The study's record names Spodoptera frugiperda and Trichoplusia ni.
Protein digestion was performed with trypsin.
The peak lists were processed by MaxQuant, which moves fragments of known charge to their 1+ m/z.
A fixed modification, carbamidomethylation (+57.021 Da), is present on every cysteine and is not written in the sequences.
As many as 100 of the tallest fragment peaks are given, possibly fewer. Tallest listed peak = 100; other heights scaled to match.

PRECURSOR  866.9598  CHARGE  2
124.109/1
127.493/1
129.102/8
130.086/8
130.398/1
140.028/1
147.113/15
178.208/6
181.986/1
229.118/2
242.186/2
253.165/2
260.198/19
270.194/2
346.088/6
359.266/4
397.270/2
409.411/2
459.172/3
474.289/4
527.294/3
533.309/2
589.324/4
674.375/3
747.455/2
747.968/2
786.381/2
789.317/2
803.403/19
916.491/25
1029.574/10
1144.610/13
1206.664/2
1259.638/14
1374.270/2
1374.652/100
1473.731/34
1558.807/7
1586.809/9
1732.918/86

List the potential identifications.
IRQEFEILDDDVIK
Estimated confidence: 0.99

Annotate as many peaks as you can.
129.102 (y1-H2O+), 130.086 (y1-NH3+), 147.113 (y1+), 229.118 (internal LD), 242.186 (y2-H2O+), 253.165 (b2-NH3+), 260.198 (y2+), 270.194 (b2+), 346.088 (internal DDD), 359.266 (y3+), 459.172 (internal LDDD), 474.289 (y4+), 527.294 (b4+), 589.324 (y5+), 674.375 (b5+), 786.381 (b6-NH3+), 803.403 (b6+), 916.491 (b7+), 1029.574 (b8+), 1144.610 (b9+), 1259.638 (b10+), 1374.652 (b11+), 1473.731 (b12+), 1558.807 (a13+), 1586.809 (b13+), 1732.918 (prec+)

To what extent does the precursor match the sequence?
Against the calculated m/z of 866.9594, the error is +0.4 ppm.

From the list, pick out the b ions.
b2, b4, b5, b6, b7, b8, b9, b10, b11, b12 and b13.

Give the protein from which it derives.
Peroxisomal ATPase PEX1 (LOC113493089, A0A7E5VEH8, Trichoplusia ni), residues 618 to 631.